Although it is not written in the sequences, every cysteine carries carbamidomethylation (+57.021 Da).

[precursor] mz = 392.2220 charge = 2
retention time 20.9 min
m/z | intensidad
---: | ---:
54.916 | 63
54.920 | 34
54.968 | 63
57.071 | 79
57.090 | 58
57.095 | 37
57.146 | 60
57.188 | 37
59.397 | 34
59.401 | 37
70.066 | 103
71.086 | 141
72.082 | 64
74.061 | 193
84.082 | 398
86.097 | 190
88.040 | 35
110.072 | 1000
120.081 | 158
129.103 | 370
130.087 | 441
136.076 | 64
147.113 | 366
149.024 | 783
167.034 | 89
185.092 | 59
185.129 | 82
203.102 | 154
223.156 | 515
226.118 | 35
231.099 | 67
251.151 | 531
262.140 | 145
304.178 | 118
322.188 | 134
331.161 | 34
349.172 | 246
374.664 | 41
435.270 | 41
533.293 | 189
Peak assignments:
mz,ion
147.11,y1
262.14,y2
349.17,y3
533.29,y5
251.15,b2
322.19,b3
435.27,b4
129.10,y1-H2O
130.09,y1-NH3
331.16,y3-H2O
304.18,b3-H2O
223.16,a2
185.13,int. LA
84.08,imm. K-NH3
86.10,imm. L/I
88.04,imm. D
110.07,imm. H
Peptide call: HLAISDK
ID confidence: near certain, 99%
PTMs: none
Precursor mass error: +1.0 ppm
Matched intensity: 66%
Backbone bonds with an ion: 5 of 6
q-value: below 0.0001
Protein's organism: Drosophila melanogaster
Measured neutral mass: 782.429 Da
Residues whose order the peaks leave open: H1-L2

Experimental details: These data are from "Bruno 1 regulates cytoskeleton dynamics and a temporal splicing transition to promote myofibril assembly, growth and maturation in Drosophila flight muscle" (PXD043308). Taxon: Drosophila melanogaster. Protease for the digest: trypsin. Instrument used: Q Exactive HF. Fragmentation used: HCD.